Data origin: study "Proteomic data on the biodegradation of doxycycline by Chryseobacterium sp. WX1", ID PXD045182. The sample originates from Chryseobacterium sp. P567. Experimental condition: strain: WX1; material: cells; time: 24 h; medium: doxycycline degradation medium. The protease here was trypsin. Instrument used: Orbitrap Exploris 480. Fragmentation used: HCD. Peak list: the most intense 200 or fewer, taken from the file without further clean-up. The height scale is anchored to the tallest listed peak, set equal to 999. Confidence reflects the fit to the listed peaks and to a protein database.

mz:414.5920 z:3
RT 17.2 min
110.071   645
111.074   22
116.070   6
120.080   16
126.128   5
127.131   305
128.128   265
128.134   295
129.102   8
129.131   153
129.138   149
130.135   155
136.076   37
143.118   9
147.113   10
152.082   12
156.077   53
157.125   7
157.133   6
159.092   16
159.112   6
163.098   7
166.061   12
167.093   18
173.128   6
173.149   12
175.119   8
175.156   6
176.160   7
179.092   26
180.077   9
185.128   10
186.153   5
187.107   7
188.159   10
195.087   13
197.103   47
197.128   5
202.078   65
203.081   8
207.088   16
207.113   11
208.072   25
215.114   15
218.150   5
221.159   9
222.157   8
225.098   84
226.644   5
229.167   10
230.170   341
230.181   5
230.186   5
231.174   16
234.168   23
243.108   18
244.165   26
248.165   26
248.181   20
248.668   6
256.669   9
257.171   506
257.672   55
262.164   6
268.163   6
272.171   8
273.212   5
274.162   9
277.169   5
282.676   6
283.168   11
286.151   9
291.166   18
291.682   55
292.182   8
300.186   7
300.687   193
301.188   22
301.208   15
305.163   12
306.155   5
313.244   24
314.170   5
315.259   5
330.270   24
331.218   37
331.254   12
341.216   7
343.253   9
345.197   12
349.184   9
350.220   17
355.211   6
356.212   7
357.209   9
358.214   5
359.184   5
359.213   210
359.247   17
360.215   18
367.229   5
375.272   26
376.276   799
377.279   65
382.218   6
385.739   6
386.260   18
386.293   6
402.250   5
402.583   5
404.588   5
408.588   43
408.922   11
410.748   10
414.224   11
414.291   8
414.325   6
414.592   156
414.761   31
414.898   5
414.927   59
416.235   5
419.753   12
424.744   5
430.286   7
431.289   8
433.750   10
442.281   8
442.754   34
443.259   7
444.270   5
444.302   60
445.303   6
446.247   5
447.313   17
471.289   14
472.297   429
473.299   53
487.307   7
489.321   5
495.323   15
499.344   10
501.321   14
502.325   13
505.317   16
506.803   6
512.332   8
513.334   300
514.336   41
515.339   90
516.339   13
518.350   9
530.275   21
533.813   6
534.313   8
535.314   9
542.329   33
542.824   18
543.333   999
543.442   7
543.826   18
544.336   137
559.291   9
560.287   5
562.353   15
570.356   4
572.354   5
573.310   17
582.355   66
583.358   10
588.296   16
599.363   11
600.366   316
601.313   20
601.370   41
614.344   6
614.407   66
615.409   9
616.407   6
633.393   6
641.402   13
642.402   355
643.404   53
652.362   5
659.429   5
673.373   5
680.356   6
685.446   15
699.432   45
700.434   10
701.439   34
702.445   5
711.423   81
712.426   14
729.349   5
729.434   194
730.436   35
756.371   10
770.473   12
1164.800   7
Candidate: [TMT6plex]-ELAVSHK[TMT6plex] [near certain]
Modifications: a TMT 6/10/11-plex tag on the N-terminus and a TMT 6/10/11-plex tag on K7; Precursor error: -0.3 ppm; Bond coverage: 6 of 6; Residues the ladder does not order: none
Identified fragments: 110.071: immonium H, 111.074: immonium H iso1, 126.128: tag reporter, 127.131: tag reporter, 128.128: tag reporter, 128.134: tag reporter, 129.131: tag reporter, 129.138: tag reporter, 130.135: tag reporter, 157.133: int LA-28, 159.112: int VS-28, 185.128: int LA, 187.107: int VS, 197.103: int SH-28, 207.088: int SH-18, 225.098: int SH, 230.170: tag ion, 231.174: tag ion iso1, 257.171: y2^2, 257.672: y2^2 iso1, 291.682: y3-18^2, 292.182: y3-18^2 iso1, 300.687: y3^2, 301.188: y3^2 iso1, 331.218: a1, 341.216: y4-18^2, 350.220: y4^2, 359.213: b1, 359.247: y1-17, 360.215: b1 iso1, 376.276: y1, 377.279: y1 iso1, 385.739: y5^2, 408.588: precursor-18^3, 408.922: precursor-18^3 iso1, 414.592: precursor^3, 414.927: precursor^3 iso1, 424.744: b6-18^2, 433.750: b6^2, 442.281: y6^2, 444.302: a2, 445.303: a2 iso1, 472.297: b2, 473.299: b2 iso1, 495.323: y2-18, 513.334: y2, 514.336: y2 iso1, 515.339: a3, 516.339: a3 iso1, 543.333: b3, 544.336: b3 iso1, 582.355: y3-18, 583.358: y3-18 iso1, 600.366: y3, 601.370: y3 iso1, 614.407: a4, 615.409: a4 iso1, 616.407: a4 iso2, 642.402: b4, 643.404: b4 iso1, 699.432: y4, 700.434: y4 iso1, 701.439: a5, 702.445: a5 iso1, 711.423: b5-18, 712.426: b5-18 iso1, 729.434: b5, 730.436: b5 iso1, 770.473: y5